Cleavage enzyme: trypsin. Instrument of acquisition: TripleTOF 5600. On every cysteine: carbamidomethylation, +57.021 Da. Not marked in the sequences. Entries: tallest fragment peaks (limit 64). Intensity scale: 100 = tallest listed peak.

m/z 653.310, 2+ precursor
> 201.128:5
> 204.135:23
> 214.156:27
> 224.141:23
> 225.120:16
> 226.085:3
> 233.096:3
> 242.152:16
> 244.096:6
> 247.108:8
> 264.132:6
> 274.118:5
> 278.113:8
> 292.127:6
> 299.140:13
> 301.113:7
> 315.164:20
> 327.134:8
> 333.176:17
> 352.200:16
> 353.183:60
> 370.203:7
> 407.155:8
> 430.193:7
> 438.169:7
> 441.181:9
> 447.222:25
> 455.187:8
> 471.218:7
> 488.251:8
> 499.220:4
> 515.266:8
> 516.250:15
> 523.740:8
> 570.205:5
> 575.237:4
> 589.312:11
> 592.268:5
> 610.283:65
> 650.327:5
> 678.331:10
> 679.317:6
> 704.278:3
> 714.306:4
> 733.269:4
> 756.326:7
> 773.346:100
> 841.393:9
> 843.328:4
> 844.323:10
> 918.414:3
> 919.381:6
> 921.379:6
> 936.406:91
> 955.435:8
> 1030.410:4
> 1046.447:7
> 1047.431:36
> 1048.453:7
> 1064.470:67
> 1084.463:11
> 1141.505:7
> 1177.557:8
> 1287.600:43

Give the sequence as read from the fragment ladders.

Precursor (2+) at m/z 653.310: neutral mass 1304.605 Da.

y series read C-terminus first; origin at water plus a proton (19.018):
y2 204.135: +185.117 = a gap that may be G + K (this step gives no order)
y3 333.176: +129.041 = E
y4 447.222: +114.046 = N
y5 610.283: +163.061 = Y
y6 773.346: +163.063 = Y
y7 936.406: +163.060 = Y
y8 1064.470: +128.064 = Q
y9 1177.557: +113.087 = L/I
From the last y ion to the whole peptide (MH+): 128.06 = Q

b ions, from the N-terminus, starting at a proton (1.007):
b2 242.152: +241.145 = a gap that may be L/I + Q (this step gives no order)
b3 370.203: +128.051 = Q

What the steps support is QLQYYYNE(185.117 Da); they leave the rest open. Read L as L or I.

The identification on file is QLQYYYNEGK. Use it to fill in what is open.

185.117: GK, 185.116 by calculation
Total: 1304.604 Da calculated, 1304.605 Da from the precursor.

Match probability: 99%
Peak labels:
- y2+, 204.135
- y3+, 333.176
- y4+, 447.222
- y5+, 610.283
- y6+, 773.346
- y7+, 936.406
- y8+, 1064.470
- y9+, 1177.557
- b2+, 242.152
- b3+, 370.203
- y3-H2O+, 315.164
- y4-NH3+, 430.193
- y5-H2O+, 592.268
- y6-NH3+, 756.326
- y7-H2O+, 918.414
- y7-NH3+, 919.381
- y8-H2O+, 1046.447
- y8-NH3+, 1047.431
- y8-H2O++, 523.740
- b2-H2O+, 224.141
- b2-NH3+, 225.120
- b3-H2O+, 352.200
- b3-NH3+, 353.183
- b4-H2O+, 515.266
- b4-NH3+, 516.250
- b5-H2O+, 678.331
- b5-NH3+, 679.317
- b6-H2O+, 841.393
- b7-H2O+, 955.435
- b8-H2O+, 1084.463
- b9-H2O+, 1141.505
- a2+, 214.156
- int QY-CO, 264.132
- int YN, 278.113
- int QY, 292.127
- int YY-CO, 299.140
- int NEG, 301.113
- int YY, 327.134
- int YNE, 407.155